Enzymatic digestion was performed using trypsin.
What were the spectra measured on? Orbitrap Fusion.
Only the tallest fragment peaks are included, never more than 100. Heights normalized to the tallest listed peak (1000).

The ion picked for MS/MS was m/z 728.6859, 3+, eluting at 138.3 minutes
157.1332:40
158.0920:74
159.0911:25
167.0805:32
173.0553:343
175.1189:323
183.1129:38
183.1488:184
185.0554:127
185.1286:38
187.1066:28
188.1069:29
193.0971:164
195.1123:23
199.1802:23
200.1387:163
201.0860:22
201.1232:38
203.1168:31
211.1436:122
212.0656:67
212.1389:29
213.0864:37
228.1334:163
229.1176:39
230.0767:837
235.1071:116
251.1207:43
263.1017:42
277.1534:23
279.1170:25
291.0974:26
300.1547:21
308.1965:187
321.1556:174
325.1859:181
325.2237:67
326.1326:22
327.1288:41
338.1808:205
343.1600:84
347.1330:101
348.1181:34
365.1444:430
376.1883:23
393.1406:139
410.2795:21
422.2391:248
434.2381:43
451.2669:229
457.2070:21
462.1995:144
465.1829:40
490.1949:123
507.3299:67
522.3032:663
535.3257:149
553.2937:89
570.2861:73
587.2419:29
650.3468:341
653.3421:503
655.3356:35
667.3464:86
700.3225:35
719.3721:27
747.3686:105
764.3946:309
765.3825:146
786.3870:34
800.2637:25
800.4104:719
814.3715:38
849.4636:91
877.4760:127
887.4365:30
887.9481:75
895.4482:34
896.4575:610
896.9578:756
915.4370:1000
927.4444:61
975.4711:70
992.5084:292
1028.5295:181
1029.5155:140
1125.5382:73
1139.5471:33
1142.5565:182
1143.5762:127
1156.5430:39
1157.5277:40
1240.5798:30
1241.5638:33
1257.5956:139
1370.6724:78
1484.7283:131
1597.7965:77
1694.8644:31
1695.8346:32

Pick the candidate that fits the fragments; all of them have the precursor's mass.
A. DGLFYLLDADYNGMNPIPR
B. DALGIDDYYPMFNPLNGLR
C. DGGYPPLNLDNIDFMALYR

C; DGGYPPLNLDNIDFMALYR. How many b and y ions match? 2 for A, 4 for B and 24 for C.

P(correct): 0.99
Fragment annotation:
internal AL-CO: 157.1332
y1-NH3: 158.0920
b2: 173.0553
y1: 175.1189
internal PL-CO: 183.1488
internal AL: 185.1286
internal PP: 195.1123
internal LN-CO: 200.1387
internal LD-CO: 201.1232
internal PL: 211.1436
b3-H2O: 212.0656
internal LN: 228.1334
internal LD: 229.1176
b3: 230.0767
internal DF-CO: 235.1071
internal FM-CO: 251.1207
internal DF: 263.1017
internal LY: 277.1534
internal FM: 279.1170
internal PPL: 308.1965
y2-NH3: 321.1556
internal PLN: 325.1859
y2: 338.1808
internal NLD: 343.1600
a4: 365.1444
internal IDF: 376.1883
b4: 393.1406
internal PPLN: 422.2391
y3-NH3: 434.2381
y3: 451.2669
a5: 462.1995
internal DFMA: 465.1829
b5: 490.1949
y4: 522.3032
internal PPLNL: 535.3257
internal PLNLD: 553.2937
b6: 587.2419
internal PPLNLD: 650.3468
y5: 653.3421
b7: 700.3225
y6: 800.4104
b8: 814.3715
y15-H2O++: 887.4365
y15-NH3++: 887.9481
y15++: 896.4575
y15++ iso1: 896.9578
y7: 915.4370
b9: 927.4444
y8: 1028.5295
y9-NH3: 1125.5382
y9: 1142.5565
b11: 1156.5430
y10-NH3: 1240.5798
y10: 1257.5956
y11: 1370.6724
y12: 1484.7283
y13: 1597.7965
y14: 1694.8644